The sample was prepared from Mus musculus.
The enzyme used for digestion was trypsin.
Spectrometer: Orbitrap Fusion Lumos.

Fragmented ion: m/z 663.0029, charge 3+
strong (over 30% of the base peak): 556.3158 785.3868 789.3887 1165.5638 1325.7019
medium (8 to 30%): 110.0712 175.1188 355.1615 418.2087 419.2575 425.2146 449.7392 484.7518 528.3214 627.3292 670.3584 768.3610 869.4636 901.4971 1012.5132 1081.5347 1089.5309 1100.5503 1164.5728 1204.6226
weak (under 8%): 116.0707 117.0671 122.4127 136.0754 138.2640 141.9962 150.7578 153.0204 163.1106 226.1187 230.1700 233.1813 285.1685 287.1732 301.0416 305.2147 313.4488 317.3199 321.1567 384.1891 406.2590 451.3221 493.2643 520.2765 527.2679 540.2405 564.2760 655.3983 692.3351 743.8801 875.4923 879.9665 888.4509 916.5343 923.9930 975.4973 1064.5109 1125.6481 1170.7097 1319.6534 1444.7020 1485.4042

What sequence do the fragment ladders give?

Since the precursor at m/z 663.0029 has charge 3+, its neutral mass is 1985.987 Da.

y ladder from the C-terminus, baseline water + proton = 19.018:
y1 175.1188: +156.1010 = R
y? 564.2760: +389.1572 = an open gap
y? 692.3351: +128.0591 = Q
y? 789.3887: +97.0536 = P
y? 888.4509: +99.0622 = V
y? 975.4973: +87.0464 = S
y? 1089.5309: +114.0336 = N
The last y ion falls 897.46 short of MH+, which corresponds to an open gap

b ions, from the N-terminus, starting at a proton (1.007):
b1 419.2575: +418.2502 = N with the terminal +304.21
b2 556.3158: +137.0583 = H
b3 670.3584: +114.0426 = N
b4 785.3868: +115.0284 = D
b6 1012.5132: +227.1264 = perhaps A + R, or L/I + N, or Q + V (order unknown)

Across the two ladders, b 785.3868 to the complement of y 1089.5309: 113.08 = L/I

These singly charged ions give only part of the sequence: (tmtpro)-NHNDLNSVPQ(389.1572 Da)R. Any L could be I.

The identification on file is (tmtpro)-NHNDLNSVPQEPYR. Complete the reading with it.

EPY weighs 389.159, for the gap of 389.1572.
Its calculated mass is 1985.988 Da, and the precursor gives 1985.987.

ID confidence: near certain
Explained peaks: y1 +R 175.12, y4 +EPY 564.28, y5 +Q 692.34, y6 +P 789.39, y7 +V 888.45, y8 +S 975.50, y9 +N 1089.53, b1 +(tmtpro)-N 419.26, b2 +H 556.32, b3 +N 670.36, b4 +D 785.39, b5++ +L 449.74, b6 +N 1012.51, y2-NH3 321.16, y3-NH3 418.21, b4-NH3 768.36, b4-H2O++ 384.19, b7-H2O 1081.53, a2 528.32, internal-PQ 226.12, internal-PQE 355.16, H immonium 110.07, Y immonium 136.08, whole tag 305.21